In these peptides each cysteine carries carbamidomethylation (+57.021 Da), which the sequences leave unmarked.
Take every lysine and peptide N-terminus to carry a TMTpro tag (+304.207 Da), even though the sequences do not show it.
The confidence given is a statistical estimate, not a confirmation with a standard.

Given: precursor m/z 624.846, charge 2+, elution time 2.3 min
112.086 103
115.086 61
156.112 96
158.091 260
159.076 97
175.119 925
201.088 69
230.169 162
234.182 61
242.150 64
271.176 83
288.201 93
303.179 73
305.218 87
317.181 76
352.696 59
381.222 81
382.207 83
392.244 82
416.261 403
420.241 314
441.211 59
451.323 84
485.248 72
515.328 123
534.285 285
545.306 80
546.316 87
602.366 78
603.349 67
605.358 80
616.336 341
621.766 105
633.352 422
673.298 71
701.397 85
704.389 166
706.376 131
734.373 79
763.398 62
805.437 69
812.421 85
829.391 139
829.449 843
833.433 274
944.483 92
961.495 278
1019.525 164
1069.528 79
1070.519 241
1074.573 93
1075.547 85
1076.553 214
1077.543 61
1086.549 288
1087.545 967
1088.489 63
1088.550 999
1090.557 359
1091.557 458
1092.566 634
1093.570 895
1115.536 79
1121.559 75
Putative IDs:
  DNVAEQLR: firm
PTMs: only the fixed ones
Chemical formula: C46[13C]7H90N14[15N]2O18
Calculated mass: 1247.6795 Da
Share of listed intensity explained: 40%
Bonds covered: 7 of 7
Protein: Prostaglandin reductase 2 (PTGR2, Q8N8N7)
Organism: Homo sapiens
Precursor neutral mass: 1247.677 Da
Residues the ladder does not order: none
Peak annotations:
175.119  y1 +R
288.201  y2 +L
416.261  y3 +Q
545.306  y4 +E
616.336  y5 +A
829.449  y7 +NV
420.241  b1 +D
534.285  b2 +N
633.352  b3 +V
704.389  b4 +A
833.433  b5 +E
961.495  b6 +Q
1074.573  b7 +L
158.091  y1-NH3
271.176  y2-NH3
812.421  y7-NH3
392.244  a1
605.358  a3
805.437  a5
112.086  imm. R-NH3

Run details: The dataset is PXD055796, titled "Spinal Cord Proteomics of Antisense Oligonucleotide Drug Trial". Sample source (organism): Homo sapiens. Digestion was done with trypsin. Measured on Orbitrap Astral (HCD).